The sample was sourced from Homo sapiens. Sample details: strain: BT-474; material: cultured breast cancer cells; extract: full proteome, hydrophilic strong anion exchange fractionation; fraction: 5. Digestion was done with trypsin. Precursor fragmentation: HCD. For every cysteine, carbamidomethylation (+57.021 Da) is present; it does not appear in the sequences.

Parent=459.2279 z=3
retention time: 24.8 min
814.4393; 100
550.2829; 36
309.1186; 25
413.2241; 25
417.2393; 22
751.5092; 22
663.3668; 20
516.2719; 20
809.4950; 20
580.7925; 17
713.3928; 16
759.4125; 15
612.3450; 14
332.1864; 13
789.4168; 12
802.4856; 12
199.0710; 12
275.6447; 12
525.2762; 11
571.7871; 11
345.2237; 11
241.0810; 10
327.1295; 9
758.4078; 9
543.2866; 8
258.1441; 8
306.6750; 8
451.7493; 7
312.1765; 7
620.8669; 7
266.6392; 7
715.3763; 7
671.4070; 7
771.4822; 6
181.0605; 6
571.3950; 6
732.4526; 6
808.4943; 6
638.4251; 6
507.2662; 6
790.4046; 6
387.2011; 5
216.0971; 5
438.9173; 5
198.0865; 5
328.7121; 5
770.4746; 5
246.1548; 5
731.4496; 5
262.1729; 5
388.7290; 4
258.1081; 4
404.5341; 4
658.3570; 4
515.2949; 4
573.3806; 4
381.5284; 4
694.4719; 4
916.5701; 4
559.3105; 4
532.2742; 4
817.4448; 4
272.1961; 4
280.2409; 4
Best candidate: (pyro)-QSQESGLLHTHR
Probability: 0.99
PTMs: cyclisation to pyroglutamate on the N-terminus; Monoisotopic mass: 1374.6640 Da; Precursor error: -1.6 ppm; Matched intensity: 39%; Bonds covered: 8 of 11; Organism: Homo sapiens; Neutral mass: 1374.662 Da; Order not shown by the fragments: Q1-S2, E4-S5, H11-R12
Fragment annotation:
814.4393; 100 = unknown
550.2829; 36 = y4
309.1186; 25 = b3-H2O
413.2241; 25 = y3
417.2393; 22 = y7 2+
751.5092; 22 = unknown
663.3668; 20 = y5
516.2719; 20 = y9-H2O 2+
809.4950; 20 = unknown
580.7925; 17 = y10-NH3 2+
713.3928; 16 = unknown
759.4125; 15 = unknown
612.3450; 14 = unknown
332.1864; 13 = y5 2+
789.4168; 12 = unknown
802.4856; 12 = unknown
199.0710; 12 = b2
275.6447; 12 = y4 2+
525.2762; 11 = y9 2+
571.7871; 11 = unknown
345.2237; 11 = unknown
241.0810; 10 = unknown
327.1295; 9 = b3
758.4078; 9 = unknown
543.2866; 8 = unknown
258.1441; 8 = SGL internal
306.6750; 8 = unknown
451.7493; 7 = y8-H2O 2+
312.1765; 7 = y2
620.8669; 7 = unknown
266.6392; 7 = y4-H2O 2+
715.3763; 7 = unknown
671.4070; 7 = unknown
771.4822; 6 = unknown
181.0605; 6 = b2-H2O
571.3950; 6 = unknown
732.4526; 6 = unknown
808.4943; 6 = unknown
638.4251; 6 = unknown
507.2662; 6 = unknown
790.4046; 6 = unknown
387.2011; 5 = unknown
216.0971; 5 = unknown
438.9173; 5 = unknown
198.0865; 5 = unknown
328.7121; 5 = unknown
770.4746; 5 = unknown
246.1548; 5 = unknown
731.4496; 5 = unknown
262.1729; 5 = unknown
388.7290; 4 = y6 2+
258.1081; 4 = unknown
404.5341; 4 = unknown
658.3570; 4 = unknown
515.2949; 4 = unknown
573.3806; 4 = unknown
381.5284; 4 = unknown
694.4719; 4 = unknown
916.5701; 4 = unknown
559.3105; 4 = unknown
532.2742; 4 = y4-H2O
817.4448; 4 = unknown
272.1961; 4 = unknown
280.2409; 4 = unknown